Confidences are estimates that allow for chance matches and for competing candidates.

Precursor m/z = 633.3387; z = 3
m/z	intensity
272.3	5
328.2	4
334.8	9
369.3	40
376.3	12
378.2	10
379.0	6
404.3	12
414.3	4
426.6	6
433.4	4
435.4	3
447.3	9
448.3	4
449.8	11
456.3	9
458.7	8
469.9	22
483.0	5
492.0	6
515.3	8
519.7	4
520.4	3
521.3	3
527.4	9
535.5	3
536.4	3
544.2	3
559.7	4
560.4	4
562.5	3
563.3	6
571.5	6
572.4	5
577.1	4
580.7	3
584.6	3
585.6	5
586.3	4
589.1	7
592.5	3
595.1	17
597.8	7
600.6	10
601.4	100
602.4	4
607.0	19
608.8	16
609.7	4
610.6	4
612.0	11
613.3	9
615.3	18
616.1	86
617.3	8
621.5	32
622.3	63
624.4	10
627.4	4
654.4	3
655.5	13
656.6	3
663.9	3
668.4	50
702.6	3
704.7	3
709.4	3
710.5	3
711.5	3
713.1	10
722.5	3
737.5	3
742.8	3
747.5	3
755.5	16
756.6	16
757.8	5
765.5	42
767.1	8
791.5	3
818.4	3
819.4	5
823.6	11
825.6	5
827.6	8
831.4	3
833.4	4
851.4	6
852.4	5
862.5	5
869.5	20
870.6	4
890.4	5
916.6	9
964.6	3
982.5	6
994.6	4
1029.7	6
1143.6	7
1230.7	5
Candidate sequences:
* [TMT6plex]-ALIQTC[Carbamidomethyl]LNSPDSPPR: 99%
Chemical formula: C78[13C]4H137N22[15N]O26S | Mass error: +0.6 ppm | Backbone bonds with an ion: 11 of 14 | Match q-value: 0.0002 | Source protein: Serum response factor (SRF, P11831) | Location: 213-227 | Observed mass: 1896.994 Da
Explained peaks: 272.3 = y2+ +PR; 369.3 = y3+ +P; 456.3 = y4+ +S; 668.4 = y6+ +PD; 334.8 = y6++; 755.5 = y7+ +S; 378.2 = y7++; 869.5 = y8+ +N; 435.4 = y8++; 982.5 = y9+ +L; 492.0 = y9++; 622.3 = y11++ +TC[Carbamidomethyl]; 414.3 = b2+ +[TMT6plex]-AL; 527.4 = b3+ +I; 655.5 = b4+ +Q; 756.6 = b5+ +T; 916.6 = b6+ +C[Carbamidomethyl]; 1029.7 = b7+ +L; 1143.6 = b8+ +N; 1230.7 = b9+ +S; 616.1 = b9++; 765.5 = b12++ +PDS; 607.0 = b9-H2O++; 713.1 = b11-H2O++; 656.6 = b4+ M+1; 757.8 = b5+ M+1; 870.6 = y8+ M+1

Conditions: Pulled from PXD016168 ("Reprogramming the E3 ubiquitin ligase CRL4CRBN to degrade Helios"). Sample source (organism): Homo sapiens. Experimental condition: run type: fraction series; strain: Jurkat; material: cells; health: T-cell acute lymphoblastic leukemia cell line; time: 4 hours; tmt channels: vehicle (DMSO) x3, ALV1 1 µM, ALV2 1 µM; fraction: 23. Protease used: trypsin. Spectra were acquired by CID fragmentation; the instrument was Orbitrap Fusion Lumos. The fragment scans are low resolution (about ±0.5 m/z).